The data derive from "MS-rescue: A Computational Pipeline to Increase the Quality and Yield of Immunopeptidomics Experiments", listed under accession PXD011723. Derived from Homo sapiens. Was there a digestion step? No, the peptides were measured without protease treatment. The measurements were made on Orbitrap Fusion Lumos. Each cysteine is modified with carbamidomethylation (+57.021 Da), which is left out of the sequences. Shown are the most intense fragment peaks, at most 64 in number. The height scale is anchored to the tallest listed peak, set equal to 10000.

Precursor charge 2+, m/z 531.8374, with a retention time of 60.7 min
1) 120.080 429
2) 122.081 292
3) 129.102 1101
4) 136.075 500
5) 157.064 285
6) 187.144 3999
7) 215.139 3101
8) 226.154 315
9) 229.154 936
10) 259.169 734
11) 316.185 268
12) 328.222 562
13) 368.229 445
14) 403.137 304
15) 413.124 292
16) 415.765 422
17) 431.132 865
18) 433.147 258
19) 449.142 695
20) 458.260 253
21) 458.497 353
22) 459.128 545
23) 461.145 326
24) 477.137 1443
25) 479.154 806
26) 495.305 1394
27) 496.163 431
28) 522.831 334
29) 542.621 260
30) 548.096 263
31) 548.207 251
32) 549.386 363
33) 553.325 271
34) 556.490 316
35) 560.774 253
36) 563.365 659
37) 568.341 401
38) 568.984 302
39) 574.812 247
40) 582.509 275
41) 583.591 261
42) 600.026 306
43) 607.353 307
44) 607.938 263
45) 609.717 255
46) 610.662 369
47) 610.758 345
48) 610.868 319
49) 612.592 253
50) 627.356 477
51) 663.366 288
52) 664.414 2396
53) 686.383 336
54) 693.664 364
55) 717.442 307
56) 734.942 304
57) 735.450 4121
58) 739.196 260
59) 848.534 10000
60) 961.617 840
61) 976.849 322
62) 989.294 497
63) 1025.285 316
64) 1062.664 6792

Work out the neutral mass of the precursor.
That works out to 1061.660 Da: (m/z − 1.00728) × 2.

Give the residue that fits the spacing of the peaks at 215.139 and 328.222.
A gap of 113.083 fits leucine or isoleucine (L/I), residue mass 113.084.

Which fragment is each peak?
187.144 a2
215.139 b2
328.222 b3
368.229 y7^2
415.765 b8-H2O^2
522.831 parent-H2O^2
664.414 y6
735.450 y7
848.534 b8
961.617 y9
1062.664 parent

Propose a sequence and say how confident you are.
  TLIAVRPPVP (confident)

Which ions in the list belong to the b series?
b2, b3 and b8.

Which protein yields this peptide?
Metastasis-associated protein MTA2 (MTA2, O94776), residues 641 to 650.